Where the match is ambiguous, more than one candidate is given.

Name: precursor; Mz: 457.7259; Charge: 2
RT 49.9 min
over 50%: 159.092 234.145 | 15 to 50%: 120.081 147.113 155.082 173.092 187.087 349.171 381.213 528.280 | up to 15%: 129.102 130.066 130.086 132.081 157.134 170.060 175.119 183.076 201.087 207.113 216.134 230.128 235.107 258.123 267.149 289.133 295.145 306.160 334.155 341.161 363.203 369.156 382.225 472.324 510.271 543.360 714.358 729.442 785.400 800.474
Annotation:
mz,ion
147.113,y1+ +K
234.145,y2+ +S
381.213,y3+ +F
528.280,y4+ +F
714.358,y5+ +W
785.400,y6+ +A
201.087,b2+ +EA
129.102,y1-H2O+
130.086,y1-NH3+
216.134,y2-H2O+
363.203,y3-H2O+
510.271,y4-H2O+
349.171,y5-NH3++
183.076,b2-H2O+
369.156,b3-H2O+
173.092,a2+
207.113,int FS-CO
230.128,int AW-CO
235.107,int FS
258.123,int AW
267.149,int FF-CO
295.145,int FF
306.160,int WF-CO
334.155,int WF
120.081,immonium F
159.092,immonium W
Best match: EAWFFSK, 0.99
Mods: none
Monoisotopic mass: 913.4334 Da
Error: +4.2 ppm
Neutral mass: 913.437 Da

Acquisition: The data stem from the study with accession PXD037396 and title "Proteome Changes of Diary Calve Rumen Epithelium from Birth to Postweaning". The analysed material came from Bos taurus. The study follows how the rumen epithelium of dairy calves changes in protein make-up from birth to after weaning. Male Holstein calves were sampled at day 0, 30, 60 and 90 of age, five per age. Their rumen epithelium was profiled by label-free shotgun proteomics. The sample: strain: Holstein; material: rumen epithelium. Digestion: trypsin. The peptide ions were fragmented by HCD; the mass spectrometer was Q Exactive HF.